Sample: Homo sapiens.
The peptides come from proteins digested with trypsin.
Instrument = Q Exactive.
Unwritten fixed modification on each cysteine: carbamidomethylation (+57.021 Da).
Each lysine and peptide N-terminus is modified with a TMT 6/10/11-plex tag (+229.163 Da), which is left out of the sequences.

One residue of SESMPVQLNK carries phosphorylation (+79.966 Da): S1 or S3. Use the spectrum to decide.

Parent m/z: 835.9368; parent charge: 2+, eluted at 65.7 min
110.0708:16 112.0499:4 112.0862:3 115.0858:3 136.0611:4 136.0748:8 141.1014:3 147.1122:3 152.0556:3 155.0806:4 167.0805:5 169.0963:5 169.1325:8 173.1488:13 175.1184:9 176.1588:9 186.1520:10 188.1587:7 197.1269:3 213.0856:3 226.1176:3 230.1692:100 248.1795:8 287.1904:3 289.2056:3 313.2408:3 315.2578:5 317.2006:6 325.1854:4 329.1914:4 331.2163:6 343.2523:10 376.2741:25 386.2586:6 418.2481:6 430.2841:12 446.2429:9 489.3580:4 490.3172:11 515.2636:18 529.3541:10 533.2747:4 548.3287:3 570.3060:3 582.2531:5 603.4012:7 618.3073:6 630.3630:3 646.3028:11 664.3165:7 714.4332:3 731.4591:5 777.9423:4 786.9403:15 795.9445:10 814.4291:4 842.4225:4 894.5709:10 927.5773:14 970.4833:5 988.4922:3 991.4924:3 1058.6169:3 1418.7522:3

Localization to S3 is in line with b1 at 317.2006 and b2 at 446.2429; localization to S1 is not. The modification sits at S3, so the peptide is SES(+79.97)MPVQLNK.

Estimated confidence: 99%
Interpreted peaks: intact tag = 230.1692; a1 = 289.2056; b1 = 317.2006; int. PVQ = 325.1854; y1 = 376.2741; a2 = 418.2481; b2 = 446.2429; y2 = 490.3172; b3-H3PO4 = 515.2636; y3 = 603.4012; b4-H3PO4 = 646.3028; y4-NH3 = 714.4332; y4 = 731.4591; p-H3PO4^2+ = 786.9403; b6-H3PO4 = 842.4225; y6 = 927.5773; b7-H3PO4 = 970.4833; y7 = 1058.6169